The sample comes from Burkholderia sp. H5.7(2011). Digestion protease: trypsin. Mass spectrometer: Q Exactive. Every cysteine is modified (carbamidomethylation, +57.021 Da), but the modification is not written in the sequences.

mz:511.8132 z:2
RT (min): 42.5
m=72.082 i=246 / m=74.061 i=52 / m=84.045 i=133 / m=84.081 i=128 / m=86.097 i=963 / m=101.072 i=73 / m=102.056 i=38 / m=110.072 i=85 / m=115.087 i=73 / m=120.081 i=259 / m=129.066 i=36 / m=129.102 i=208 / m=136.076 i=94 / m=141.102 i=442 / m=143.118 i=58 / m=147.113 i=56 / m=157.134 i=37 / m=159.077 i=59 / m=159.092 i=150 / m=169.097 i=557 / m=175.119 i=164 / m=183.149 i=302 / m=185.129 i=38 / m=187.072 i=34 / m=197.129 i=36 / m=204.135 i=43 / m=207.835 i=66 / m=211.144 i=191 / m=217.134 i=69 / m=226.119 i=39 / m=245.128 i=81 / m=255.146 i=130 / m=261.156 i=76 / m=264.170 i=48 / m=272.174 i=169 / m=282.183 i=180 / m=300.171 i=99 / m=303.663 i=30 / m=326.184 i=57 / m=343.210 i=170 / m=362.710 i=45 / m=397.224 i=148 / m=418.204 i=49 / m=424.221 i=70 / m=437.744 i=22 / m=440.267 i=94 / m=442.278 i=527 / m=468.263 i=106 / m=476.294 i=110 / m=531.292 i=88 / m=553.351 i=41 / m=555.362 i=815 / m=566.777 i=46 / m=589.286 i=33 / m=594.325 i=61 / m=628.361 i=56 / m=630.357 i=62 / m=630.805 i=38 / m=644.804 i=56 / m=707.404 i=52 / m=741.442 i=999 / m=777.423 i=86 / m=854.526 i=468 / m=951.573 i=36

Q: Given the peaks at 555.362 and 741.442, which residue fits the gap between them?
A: The distance between the peaks is 186.080, which fits the residue mass of tryptophan (W), 186.079.

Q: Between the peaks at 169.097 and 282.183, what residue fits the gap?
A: The residue matching the gap of 113.086 is leucine or isoleucine (L/I), residue mass 113.084.

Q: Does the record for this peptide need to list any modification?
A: Modifications to report: none.

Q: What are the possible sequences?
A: APLWLVAPR
Posterior probability: 0.99

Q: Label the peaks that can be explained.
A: 72.08 -> immonium V, 86.10 -> immonium L/I, 141.10 -> a2, 159.09 -> immonium W, 169.10 -> b2, 175.12 -> y1, 183.15 -> int(PL-28), 211.14 -> int(PL), 255.15 -> y2-17, 264.17 -> b3-18, 272.17 -> y2, 282.18 -> b3, 300.17 -> int(LW), 326.18 -> y3-17, 343.21 -> y3, 362.71 -> y6-17^2, 397.22 -> int(PLW), 440.27 -> a4, 442.28 -> y4, 468.26 -> b4, 476.29 -> y8^2, 555.36 -> y5, 741.44 -> y6, 854.53 -> y7, 951.57 -> y8

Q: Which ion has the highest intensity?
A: Identity of m/z 741.442: y6 - the last 6 residues (WLVAPR), charge 1+.

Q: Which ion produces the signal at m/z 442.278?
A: The m/z 442.278 peak is y4, meaning the last 4 residues (VAPR), charge 1+.